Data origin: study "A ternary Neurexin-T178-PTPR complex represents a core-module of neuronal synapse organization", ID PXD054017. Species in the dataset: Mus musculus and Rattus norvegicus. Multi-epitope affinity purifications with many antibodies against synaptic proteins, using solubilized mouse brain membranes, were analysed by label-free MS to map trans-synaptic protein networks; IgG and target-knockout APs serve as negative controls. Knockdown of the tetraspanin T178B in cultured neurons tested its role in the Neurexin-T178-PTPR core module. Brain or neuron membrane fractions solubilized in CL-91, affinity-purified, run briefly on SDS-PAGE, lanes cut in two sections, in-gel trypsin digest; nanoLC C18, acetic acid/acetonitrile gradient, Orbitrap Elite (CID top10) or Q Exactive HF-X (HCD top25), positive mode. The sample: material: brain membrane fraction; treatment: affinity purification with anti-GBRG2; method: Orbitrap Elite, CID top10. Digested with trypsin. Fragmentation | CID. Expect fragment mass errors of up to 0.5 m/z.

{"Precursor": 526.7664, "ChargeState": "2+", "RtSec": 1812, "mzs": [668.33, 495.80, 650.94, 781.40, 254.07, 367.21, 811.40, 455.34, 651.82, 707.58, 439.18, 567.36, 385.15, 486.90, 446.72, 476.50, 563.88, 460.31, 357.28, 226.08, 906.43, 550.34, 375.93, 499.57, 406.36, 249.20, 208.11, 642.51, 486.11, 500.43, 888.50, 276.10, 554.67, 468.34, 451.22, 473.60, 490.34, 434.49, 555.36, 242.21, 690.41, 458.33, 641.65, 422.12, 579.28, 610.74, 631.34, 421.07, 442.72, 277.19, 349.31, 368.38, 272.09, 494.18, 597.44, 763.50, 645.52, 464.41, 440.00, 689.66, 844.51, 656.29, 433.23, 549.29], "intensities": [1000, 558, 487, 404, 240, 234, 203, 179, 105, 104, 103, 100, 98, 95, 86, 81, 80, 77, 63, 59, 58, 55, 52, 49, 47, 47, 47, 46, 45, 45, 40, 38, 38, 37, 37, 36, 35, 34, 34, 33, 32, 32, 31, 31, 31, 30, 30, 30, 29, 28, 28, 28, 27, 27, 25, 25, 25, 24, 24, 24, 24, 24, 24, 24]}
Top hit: [+27.9949]-DKITQYEK (80%); something unlisted (20%)
Neutral mass: 1051.518 Da
Fragment matches:
  668.33 y5
  781.40 y6
  254.07 b2-H2O
  367.21 b3-H2O
  455.34 y7 2+
  439.18 y3
  567.36 y4
  385.15 b3
  357.28 a3
  906.43 b7
  550.34 y4-NH3
  888.50 b7-H2O
  276.10 y2
  468.34 b4-H2O
  368.38 b3-H2O isotope
  272.09 b2
  440.00 y3 isotope
  549.29 y4-H2O